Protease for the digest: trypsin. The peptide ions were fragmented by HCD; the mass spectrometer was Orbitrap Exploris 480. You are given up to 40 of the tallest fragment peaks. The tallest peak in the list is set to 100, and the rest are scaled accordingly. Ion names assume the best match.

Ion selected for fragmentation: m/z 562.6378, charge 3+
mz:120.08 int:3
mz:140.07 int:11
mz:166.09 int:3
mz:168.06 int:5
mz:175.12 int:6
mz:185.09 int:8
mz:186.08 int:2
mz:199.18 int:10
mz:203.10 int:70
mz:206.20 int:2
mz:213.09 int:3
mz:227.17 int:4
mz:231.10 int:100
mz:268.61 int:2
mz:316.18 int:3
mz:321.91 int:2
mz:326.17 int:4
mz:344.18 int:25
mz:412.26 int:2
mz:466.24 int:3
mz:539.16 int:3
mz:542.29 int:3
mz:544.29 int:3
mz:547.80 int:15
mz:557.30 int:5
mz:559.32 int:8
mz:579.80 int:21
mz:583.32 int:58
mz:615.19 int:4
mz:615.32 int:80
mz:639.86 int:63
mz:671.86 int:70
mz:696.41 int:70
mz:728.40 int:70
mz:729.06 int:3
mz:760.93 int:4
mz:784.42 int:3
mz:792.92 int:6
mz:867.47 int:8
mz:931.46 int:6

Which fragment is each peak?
{"y1": 175.12, "y5": 559.32, "y8": 931.46, "y8++": 466.24, "y9++": 544.29, "y10++": 579.80, "y11++": 615.32, "y12++": 671.86, "y13++": 728.40, "y14++": 792.92, "b2": 231.10, "b3": 344.18, "y5-NH3": 542.29, "y8-CH4SO": 867.47, "y10-CH4SO++": 547.80, "y11-CH4SO++": 583.32, "y12-CH4SO++": 639.86, "y13-CH4SO++": 696.41, "y14-CH4SO++": 760.93, "y14-NH3++": 784.42, "b2-H2O": 213.09, "b3-H2O": 326.17, "a2": 203.10, "a3": 316.18, "internal PS": 185.09, "internal LL-CO": 199.18, "internal LL": 227.17, "internal LAAR": 412.26}

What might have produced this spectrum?
TELLAARPQM[Oxidation]PSSLR
Confidence in the match: 99%
Could also be: none

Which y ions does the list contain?
y1, y5, y8, y9, y10, y11, y12, y13 and y14.

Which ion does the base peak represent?
The identity of the m/z 231.10 peak is b2: the first 2 residues (TE), charge 1+.